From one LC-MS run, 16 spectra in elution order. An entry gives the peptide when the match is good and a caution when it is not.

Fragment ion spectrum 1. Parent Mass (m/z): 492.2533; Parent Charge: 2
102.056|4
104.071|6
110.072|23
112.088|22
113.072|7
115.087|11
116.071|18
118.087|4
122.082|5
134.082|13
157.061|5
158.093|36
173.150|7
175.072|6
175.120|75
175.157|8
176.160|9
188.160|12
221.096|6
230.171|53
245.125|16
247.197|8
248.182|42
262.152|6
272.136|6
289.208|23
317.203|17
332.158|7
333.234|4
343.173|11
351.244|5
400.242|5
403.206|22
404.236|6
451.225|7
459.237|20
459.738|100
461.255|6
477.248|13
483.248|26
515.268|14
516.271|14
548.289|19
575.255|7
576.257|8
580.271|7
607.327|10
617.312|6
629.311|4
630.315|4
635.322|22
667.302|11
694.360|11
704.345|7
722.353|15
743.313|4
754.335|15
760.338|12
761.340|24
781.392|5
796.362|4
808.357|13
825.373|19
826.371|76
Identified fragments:
112.088 immonium R-17
158.093 y1-17
175.120 y1
230.171 tag ion
245.125 y2-17
262.152 y2
289.208 a1
317.203 b1
332.158 y3-17
404.236 b2
483.248 precursor-18(2+)
548.289 b4
580.271 y6
607.327 a5
617.312 b5-18
635.322 b5
667.302 y7
694.360 a6
704.345 b6-18
722.353 b6
Interpretation: [+229.1629]-SSSGSSSR
Confidence: 98%
Other possibilities: none found
Explained intensity: 39% | Bond coverage: 6 of 7 | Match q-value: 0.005 | Peptide ends: one end was not made by the enzyme | Order not fixed by the main ion series: S3-G4

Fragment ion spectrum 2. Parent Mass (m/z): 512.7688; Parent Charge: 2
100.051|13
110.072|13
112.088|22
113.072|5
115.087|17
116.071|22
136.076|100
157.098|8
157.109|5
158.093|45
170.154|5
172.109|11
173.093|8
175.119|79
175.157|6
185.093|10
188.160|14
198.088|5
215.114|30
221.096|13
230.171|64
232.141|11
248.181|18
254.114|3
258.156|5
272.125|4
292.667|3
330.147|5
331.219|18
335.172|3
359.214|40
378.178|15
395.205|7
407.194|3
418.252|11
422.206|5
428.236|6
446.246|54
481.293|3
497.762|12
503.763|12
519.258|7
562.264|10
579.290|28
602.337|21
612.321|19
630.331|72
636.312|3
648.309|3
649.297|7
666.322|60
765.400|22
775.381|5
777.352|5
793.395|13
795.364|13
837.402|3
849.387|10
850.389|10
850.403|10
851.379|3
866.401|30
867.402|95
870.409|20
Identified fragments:
112.088 immonium R-17
136.076 immonium Y
157.098 int(SP-28)
157.109 y1-18
158.093 y1-17
175.119 y1
185.093 int(SP)
215.114 y2-17
230.171 tag ion
232.141 y2
254.114 int(SPS-18)
272.125 int(SPS)
331.219 a1
359.214 b1
378.178 y3-17
395.205 y3
418.252 a2
428.236 b2-18
446.246 b2
503.763 precursor-18(2+)
562.264 y5-17
579.290 y5
602.337 a4
612.321 b4-18
630.331 b4
648.309 y6-18
649.297 y6-17
666.322 y6
765.400 a5
775.381 b5-18
793.395 b5
Interpretation: [+229.1629]-Q[+0.9840]SPSYGR
Confidence: 99%
Other possibilities: none found
Explained intensity: 67% | Bond coverage: 5 of 6 | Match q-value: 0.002 | Order not fixed by the main ion series: P3-S4

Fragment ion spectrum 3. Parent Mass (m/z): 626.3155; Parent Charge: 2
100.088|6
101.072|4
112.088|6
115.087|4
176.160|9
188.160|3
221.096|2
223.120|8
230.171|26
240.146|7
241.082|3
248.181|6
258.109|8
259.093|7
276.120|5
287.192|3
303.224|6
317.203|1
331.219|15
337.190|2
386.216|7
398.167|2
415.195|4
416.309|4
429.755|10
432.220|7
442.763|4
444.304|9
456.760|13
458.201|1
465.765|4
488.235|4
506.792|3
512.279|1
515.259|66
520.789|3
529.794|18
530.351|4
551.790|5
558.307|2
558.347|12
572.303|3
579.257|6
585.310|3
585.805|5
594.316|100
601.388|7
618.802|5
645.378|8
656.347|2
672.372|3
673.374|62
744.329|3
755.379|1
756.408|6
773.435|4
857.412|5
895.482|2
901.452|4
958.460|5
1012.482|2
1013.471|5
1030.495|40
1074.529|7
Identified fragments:
101.072 immonium Q
112.088 immonium R-17
230.171 tag ion
258.109 y2-18
259.093 y2-17
276.120 y2
303.224 a1
331.219 b1
415.195 y3-17
416.309 a2
432.220 y3
444.304 b2
515.259 y4-64
530.351 a3
558.347 b3
579.257 y4
594.316 precursor-64(2+)
645.378 a4
656.347 b4-17
673.374 b4
744.329 y6-64
756.408 b5-64
857.412 y7-64
Interpretation: [+229.1629]-TLNDM[+15.9949]RQE
Confidence: 99%
Other possibilities: none found
Explained intensity: 62% | Bond coverage: 6 of 7 | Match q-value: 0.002 | Peptide ends: one end was not made by the enzyme | Order not fixed by the main ion series: Q7-E8

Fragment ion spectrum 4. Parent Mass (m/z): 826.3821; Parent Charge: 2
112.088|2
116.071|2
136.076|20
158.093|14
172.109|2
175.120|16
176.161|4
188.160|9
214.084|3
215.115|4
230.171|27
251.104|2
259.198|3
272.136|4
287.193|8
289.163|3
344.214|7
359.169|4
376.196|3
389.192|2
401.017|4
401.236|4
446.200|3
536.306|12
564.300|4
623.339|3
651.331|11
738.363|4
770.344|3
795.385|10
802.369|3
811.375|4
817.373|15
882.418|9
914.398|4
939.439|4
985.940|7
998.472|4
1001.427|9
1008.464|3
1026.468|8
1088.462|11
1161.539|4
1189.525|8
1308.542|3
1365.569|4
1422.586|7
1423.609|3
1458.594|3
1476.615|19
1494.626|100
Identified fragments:
112.088 immonium R-17
136.076 immonium Y
158.093 y1-17
175.120 y1
215.115 y2-17
230.171 tag ion
251.104 int(YS)
259.198 a1
272.136 y3-17
287.193 b1
289.163 y3
344.214 b2
359.169 y4-17
376.196 y4
401.236 b3
536.306 a4
564.300 b4
623.339 a5
651.331 b5
738.363 b6
770.344 y8
795.385 b7
817.373 precursor-18(2+)
882.418 b8
914.398 y10
1001.427 y11
1088.462 y12
1308.542 y14
1365.569 y15
Interpretation: [+229.1629]-GGGYSSGSSSYGSGGR
Confidence: 99%
Other possibilities: none found
Explained intensity: 52% | Bond coverage: 11 of 15 | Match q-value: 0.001 | Peptide ends: one end was not made by the enzyme | Order not fixed by the main ion series: S9-G12

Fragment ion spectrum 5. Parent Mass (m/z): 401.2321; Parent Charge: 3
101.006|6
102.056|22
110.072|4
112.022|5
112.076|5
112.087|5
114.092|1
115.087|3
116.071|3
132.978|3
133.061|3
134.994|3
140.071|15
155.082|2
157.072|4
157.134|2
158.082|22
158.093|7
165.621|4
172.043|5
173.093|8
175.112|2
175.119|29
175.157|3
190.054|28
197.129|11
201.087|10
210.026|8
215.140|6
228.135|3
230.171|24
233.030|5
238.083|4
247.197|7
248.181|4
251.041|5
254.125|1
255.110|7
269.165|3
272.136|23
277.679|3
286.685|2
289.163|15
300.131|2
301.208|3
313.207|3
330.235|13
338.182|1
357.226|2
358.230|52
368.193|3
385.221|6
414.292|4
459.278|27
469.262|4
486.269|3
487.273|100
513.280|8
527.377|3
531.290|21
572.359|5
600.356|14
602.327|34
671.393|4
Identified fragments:
102.056 immonium E
112.087 immonium R-17
158.093 y1-17
173.093 int(AE-28)
175.119 y1
201.087 int(AE)
228.135 int(IN)
230.171 tag ion
272.136 y2-17
289.163 y2
330.235 a1
358.230 b1
385.221 y3-17
459.278 a2
469.262 b2-18
487.273 b2
513.280 y4-18
531.290 y4
572.359 a3
600.356 b3
602.327 y5
671.393 b4
Interpretation: [+229.1629]-QEIAEINR
Confidence: 99%
Other possibilities: none found
Explained intensity: 67% | Bond coverage: 6 of 7 | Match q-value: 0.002 | Order not fixed by the main ion series: E5-I6

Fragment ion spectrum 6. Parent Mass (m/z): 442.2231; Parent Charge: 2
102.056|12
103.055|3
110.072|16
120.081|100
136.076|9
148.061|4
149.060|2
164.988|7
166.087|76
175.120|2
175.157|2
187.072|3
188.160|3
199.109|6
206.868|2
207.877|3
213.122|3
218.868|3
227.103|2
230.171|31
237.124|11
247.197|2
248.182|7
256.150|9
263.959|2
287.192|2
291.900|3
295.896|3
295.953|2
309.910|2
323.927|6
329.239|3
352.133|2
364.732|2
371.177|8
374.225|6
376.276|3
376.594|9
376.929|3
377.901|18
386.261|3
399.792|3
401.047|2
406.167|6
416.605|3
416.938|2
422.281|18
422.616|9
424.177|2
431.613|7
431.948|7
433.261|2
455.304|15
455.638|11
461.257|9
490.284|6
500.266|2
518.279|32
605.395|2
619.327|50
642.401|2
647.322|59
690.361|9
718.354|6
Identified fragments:
102.056 immonium E
120.081 immonium F
166.087 y1
187.072 int(GE)
230.171 tag ion
237.124 y2
287.192 b1
374.225 b2
433.261 a3
461.257 b3
490.284 a4
500.266 b4-18
518.279 b4
619.327 a5
647.322 b5
690.361 a6
718.354 b6
Interpretation: [+229.1629]-GSSGEAF
Confidence: 95%
Other possibilities: none found
Explained intensity: 63% | Bond coverage: 6 of 6 | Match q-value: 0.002 | Peptide ends: one end was not made by the enzyme | Order not fixed by the main ion series: none

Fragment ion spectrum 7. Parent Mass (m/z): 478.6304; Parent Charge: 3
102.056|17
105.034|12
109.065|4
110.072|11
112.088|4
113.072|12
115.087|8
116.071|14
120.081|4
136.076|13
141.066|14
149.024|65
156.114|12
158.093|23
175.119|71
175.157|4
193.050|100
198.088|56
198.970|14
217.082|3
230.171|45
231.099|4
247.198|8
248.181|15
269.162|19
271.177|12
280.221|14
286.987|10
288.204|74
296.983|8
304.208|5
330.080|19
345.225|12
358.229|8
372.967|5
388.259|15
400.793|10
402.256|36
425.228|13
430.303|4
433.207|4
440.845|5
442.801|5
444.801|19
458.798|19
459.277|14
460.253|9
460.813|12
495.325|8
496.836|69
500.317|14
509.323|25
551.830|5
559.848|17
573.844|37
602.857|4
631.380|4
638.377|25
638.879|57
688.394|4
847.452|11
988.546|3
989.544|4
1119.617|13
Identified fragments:
102.056 immonium E
112.088 immonium R-17
158.093 y1-17
175.119 y1
230.171 tag ion
271.177 y2-17
288.204 y2
402.256 b3(2+)
458.798 b4(2+)
500.317 b5-18(2+)
509.323 b5(2+)
573.844 b6(2+)
631.380 y5
847.452 y7
Interpretation: [+229.1629]-K[+229.1629]SEITELR
Confidence: 99%
Other possibilities: none found
Explained intensity: 33% | Bond coverage: 6 of 7 | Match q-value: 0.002 | Peptide ends: one end was not made by the enzyme | Order not fixed by the main ion series: S2-E3

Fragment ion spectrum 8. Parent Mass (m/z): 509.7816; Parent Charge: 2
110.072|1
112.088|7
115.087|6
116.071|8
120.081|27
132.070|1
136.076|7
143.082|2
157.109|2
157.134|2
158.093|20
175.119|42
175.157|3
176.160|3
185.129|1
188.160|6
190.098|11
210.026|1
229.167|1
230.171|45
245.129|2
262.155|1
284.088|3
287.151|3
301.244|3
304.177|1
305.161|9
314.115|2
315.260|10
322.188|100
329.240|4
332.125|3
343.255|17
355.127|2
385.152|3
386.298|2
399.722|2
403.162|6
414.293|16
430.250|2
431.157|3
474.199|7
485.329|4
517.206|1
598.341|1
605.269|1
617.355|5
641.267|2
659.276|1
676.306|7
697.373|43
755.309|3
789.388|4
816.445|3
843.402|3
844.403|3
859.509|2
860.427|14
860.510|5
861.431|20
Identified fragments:
112.088 immonium R-17
115.087 int(AA-28)
120.081 immonium F
143.082 int(AA)
157.109 y1-18
158.093 y1-17
175.119 y1
230.171 tag ion
284.088 int(AD[-18.0106]D)
304.177 y2-18
305.161 y2-17
315.260 a1
322.188 y2
343.255 b1
355.127 int(AAD[-18.0106]D)
386.298 a2
414.293 b2
431.157 int(AD[-18.0106]DF)
485.329 b3
517.206 y4-17
605.269 y5
659.276 y6-17
676.306 y6
697.373 b5
Interpretation: [+229.1629]-LAAD[-18.0106]DFR
Confidence: 45%
Other possibilities: [+229.1629]-LAADD[-18.0106]FR, 45%

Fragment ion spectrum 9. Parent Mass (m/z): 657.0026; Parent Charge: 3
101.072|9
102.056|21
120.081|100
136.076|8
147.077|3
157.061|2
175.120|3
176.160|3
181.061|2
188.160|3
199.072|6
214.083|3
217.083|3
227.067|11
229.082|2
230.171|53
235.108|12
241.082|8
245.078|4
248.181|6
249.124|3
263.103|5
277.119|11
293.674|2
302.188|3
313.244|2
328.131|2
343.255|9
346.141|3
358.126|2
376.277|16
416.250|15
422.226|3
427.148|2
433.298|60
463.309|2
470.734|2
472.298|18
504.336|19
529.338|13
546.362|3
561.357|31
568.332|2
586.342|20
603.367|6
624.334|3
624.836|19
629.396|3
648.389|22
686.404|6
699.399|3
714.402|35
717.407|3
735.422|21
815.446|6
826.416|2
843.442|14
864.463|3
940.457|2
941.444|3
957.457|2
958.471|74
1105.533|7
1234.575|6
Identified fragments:
101.072 immonium Q
102.056 immonium E
120.081 immonium F
199.072 int(ES-18)
217.083 int(ES)
227.067 int(ED-18)
230.171 tag ion
235.108 int(DF-28)
245.078 int(ED)
249.124 int(FE-28)
263.103 int(DF)
277.119 int(FE)
343.255 b1
376.277 y1
433.298 y2
472.298 b2
504.336 y3
561.357 y4
568.332 b4-18
586.342 b4
648.389 y5
686.404 a5
714.402 b5
717.407 y6-18
735.422 y6
815.446 a6
826.416 b6-17
843.442 b6
864.463 y7
940.457 b7-18
941.444 b7-17
958.471 b7
1105.533 b8
1234.575 b9
Interpretation: [+229.1629]-LEGGQEDFESSGAGK[+229.1629]
Confidence: 99%
Other possibilities: none found
Explained intensity: 82% | Bond coverage: 13 of 14 | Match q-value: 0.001 | Peptide ends: one end was not made by the enzyme | Order not fixed by the main ion series: none

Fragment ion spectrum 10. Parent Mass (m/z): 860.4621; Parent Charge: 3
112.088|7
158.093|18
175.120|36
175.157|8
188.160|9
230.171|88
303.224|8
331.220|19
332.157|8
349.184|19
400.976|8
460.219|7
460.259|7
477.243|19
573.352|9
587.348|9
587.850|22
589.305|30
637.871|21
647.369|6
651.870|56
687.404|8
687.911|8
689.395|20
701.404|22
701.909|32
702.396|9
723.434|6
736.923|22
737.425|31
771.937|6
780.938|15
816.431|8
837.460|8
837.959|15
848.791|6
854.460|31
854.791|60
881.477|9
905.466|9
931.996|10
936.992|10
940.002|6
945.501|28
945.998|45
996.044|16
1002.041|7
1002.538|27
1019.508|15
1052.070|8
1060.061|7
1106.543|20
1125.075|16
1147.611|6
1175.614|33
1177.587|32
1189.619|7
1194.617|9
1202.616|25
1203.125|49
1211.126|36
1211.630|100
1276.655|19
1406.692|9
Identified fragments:
112.088 immonium R-17
158.093 y1-17
175.120 y1
230.171 tag ion
303.224 a1
331.220 b1
332.157 y3-17
349.184 y3
460.219 y4-17
460.259 b2
477.243 y4
587.348 b6(2+)
587.850 b6(2+) 13C
589.305 b3
651.870 b7(2+)
689.395 y6
701.404 b8(2+)
701.909 b8(2+) 13C
702.396 b4
736.923 b9(2+)
737.425 b9(2+) 13C
771.937 b10-17(2+)
816.431 b5
837.460 b11(2+)
837.959 b11(2+) 13C
854.460 precursor-17(3+)
854.791 precursor-17(3+) 13C
905.466 y8
936.992 b13-17(2+)
945.501 b13(2+)
945.998 b13(2+) 13C
1002.041 b14(2+)
1002.538 b14(2+) 13C
1019.508 y9
1060.061 y17(2+)
1106.543 y10
1177.587 y11
1276.655 y12
Interpretation: [+229.1629]-TEELNK[+229.1629]EVASNSELVQSSR isolated at M+1
Confidence: 80%
Other possibilities: none found

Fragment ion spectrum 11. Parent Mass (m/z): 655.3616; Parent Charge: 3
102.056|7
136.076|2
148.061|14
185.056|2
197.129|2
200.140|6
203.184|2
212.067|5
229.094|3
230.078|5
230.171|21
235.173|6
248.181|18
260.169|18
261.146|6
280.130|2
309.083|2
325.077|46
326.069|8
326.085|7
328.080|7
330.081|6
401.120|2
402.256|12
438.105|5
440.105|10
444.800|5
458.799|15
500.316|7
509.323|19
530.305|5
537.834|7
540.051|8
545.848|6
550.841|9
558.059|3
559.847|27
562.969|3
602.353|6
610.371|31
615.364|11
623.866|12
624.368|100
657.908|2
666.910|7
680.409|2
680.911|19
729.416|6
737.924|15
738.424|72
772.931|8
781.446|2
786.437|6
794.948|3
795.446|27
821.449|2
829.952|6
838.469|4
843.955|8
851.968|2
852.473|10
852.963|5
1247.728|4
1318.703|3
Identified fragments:
102.056 immonium E
148.061 y1
229.094 int(NN)
230.078 int(DN)
230.171 tag ion
261.146 y2
402.256 b3(2+)
458.799 b4(2+)
500.316 b5-18(2+)
509.323 b5(2+)
550.841 b6-18(2+)
559.847 b6(2+)
615.364 b7-18(2+)
624.368 b7(2+)
680.911 b8(2+)
729.416 b9-18(2+)
738.424 b9(2+)
786.437 b10-18(2+)
795.446 b10(2+)
843.955 b11-17(2+)
852.473 b11(2+)
1247.728 b7
Interpretation: [+229.1629]-SK[+229.1629]ELTTEIDNNIE
Confidence: 99%
Other possibilities: none found
Explained intensity: 57% | Bond coverage: 10 of 12 | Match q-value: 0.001 | Peptide ends: one end was not made by the enzyme | Order not fixed by the main ion series: S1-E3

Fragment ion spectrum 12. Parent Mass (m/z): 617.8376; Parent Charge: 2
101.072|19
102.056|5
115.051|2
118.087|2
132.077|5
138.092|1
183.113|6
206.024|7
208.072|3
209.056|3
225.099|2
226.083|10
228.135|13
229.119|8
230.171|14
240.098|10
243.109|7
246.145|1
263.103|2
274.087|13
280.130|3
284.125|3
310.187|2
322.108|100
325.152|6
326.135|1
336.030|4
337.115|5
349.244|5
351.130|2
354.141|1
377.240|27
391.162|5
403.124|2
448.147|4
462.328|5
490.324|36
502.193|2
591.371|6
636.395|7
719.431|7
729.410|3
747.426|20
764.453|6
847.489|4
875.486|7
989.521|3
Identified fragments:
101.072 immonium Q
102.056 immonium E
118.087 y1
228.135 y2-18
229.119 y2-17
230.171 tag ion
246.145 y2
349.244 a1
377.240 b1
462.328 a2
490.324 b2
591.371 a3
719.431 a4
729.410 b4-18
747.426 b4
847.489 a5
875.486 b5
989.521 b6
Interpretation: [+229.1629]-FLEQQNQV
Confidence: 99%
Other possibilities: none found
Explained intensity: 45% | Bond coverage: 6 of 7 | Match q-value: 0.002 | Peptide ends: one end was not made by the enzyme | Order not fixed by the main ion series: E3-Q4

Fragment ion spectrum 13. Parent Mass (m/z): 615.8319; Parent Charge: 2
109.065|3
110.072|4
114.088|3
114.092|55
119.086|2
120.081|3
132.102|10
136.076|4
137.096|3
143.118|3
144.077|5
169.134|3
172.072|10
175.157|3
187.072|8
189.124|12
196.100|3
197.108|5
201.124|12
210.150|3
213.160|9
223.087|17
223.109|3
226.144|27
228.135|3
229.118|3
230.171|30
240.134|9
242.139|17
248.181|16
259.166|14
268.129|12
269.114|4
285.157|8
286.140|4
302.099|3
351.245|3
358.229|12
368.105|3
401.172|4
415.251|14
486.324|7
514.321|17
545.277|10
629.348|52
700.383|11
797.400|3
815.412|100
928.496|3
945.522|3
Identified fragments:
114.092 y1-18
132.102 y1
144.077 int(NG-28)
172.072 int(NG)
187.072 int(DA)
189.124 y2
201.124 int(DI-28)
228.135 int(IN)
229.118 int(DI)
230.171 tag ion
285.157 y3-18
286.140 y3-17
302.099 int(DAD)
358.229 b1
415.251 b2
486.324 a3
514.321 b3
629.348 b4
700.383 b5
797.400 b6-18
815.412 b6
928.496 b7
Interpretation: [+229.1629]-QGVDADINGL
Confidence: 99%
Other possibilities: none found
Explained intensity: 66% | Bond coverage: 9 of 9 | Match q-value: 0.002 | Peptide ends: one end was not made by the enzyme | Order not fixed by the main ion series: none

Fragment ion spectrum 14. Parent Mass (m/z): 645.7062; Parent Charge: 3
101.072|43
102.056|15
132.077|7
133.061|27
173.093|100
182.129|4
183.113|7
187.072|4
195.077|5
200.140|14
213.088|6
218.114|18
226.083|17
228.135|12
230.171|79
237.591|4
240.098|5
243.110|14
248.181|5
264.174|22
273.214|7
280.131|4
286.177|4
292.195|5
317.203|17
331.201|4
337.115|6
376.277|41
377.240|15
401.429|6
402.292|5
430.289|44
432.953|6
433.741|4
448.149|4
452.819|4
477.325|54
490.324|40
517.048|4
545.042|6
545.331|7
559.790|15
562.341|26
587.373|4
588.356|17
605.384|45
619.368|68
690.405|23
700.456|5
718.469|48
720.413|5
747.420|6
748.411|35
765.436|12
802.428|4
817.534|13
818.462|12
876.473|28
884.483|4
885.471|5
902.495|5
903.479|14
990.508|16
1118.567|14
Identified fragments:
101.072 immonium Q
102.056 immonium E
230.171 tag ion
376.277 y1
377.240 b1
477.325 y2
490.324 b2
587.373 y3-18
588.356 y3-17
605.384 y3
619.368 b3
700.456 y4-18
718.469 y4
720.413 a4
748.411 b4
817.534 y5
876.473 b5
990.508 b6
1118.567 b7
Interpretation: [+229.1629]-FLEQ[+0.9840]QNQVLQTK[+229.1629]
Confidence: 90%
Other possibilities: [+229.1629]-FLEQQ[+0.9840]NQVLQTK[+229.1629], 5%
Explained intensity: 52% | Bond coverage: 11 of 11 | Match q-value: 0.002 | Order not fixed by the main ion series: none

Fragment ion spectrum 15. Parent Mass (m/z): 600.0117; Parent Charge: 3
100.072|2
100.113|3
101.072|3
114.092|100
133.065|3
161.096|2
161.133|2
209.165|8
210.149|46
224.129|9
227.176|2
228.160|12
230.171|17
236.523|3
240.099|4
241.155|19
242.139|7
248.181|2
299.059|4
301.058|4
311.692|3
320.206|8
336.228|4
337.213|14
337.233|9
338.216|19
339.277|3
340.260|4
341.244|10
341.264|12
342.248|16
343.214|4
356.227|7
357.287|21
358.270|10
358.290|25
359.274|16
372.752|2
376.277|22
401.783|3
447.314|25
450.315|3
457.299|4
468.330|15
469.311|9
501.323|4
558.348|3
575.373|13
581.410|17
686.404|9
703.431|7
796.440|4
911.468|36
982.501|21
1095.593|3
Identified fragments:
101.072 immonium Q
230.171 tag ion
376.277 y1
447.314 y2
457.299 b2
558.348 y3-17
575.373 y3
686.404 y4-17
703.431 y4
796.440 b5
911.468 b6
982.501 b7
1095.593 b8
Interpretation: [+229.1629]-LND[-18.0106]LEDALQQAK[+229.1629]
Confidence: 45%
Other possibilities: [+229.1629]-LNDLE[-18.0106]DALQQAK[+229.1629], 35%

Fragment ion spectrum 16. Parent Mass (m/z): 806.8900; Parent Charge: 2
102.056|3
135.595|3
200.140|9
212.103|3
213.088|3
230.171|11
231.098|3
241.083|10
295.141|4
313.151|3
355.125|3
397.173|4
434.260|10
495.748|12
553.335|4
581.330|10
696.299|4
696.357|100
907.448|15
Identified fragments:
102.056 y1-18
212.103 int(PN)
213.088 int(DP)
230.171 tag ion
231.098 int(TE)
295.141 int(FF)
313.151 int(PNT)
434.260 b2
553.335 a3
581.330 b3
696.357 b4
907.448 b6
Interpretation: [+229.1629]-GFFDPNTEENLT
Confidence: 70%
Other possibilities: none found

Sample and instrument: The sample was taken from Mus musculus. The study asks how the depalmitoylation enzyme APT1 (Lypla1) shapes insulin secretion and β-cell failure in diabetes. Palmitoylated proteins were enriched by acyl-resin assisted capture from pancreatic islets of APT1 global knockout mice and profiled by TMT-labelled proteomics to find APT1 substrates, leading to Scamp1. Islet lysates blocked with MMTS, palmitoylated proteins captured on thiopropyl-sepharose with hydroxylamine cleavage (acyl-RAC), trypsin digested, TMT10plex labelled, nano-LC-MS/MS on Q Exactive HF. Sample conditions: material: pancreatic islets; extract: acyl-RAC palmitoylated protein enrichment. The proteins underwent trypsin digestion. Which instrument? Q Exactive HF.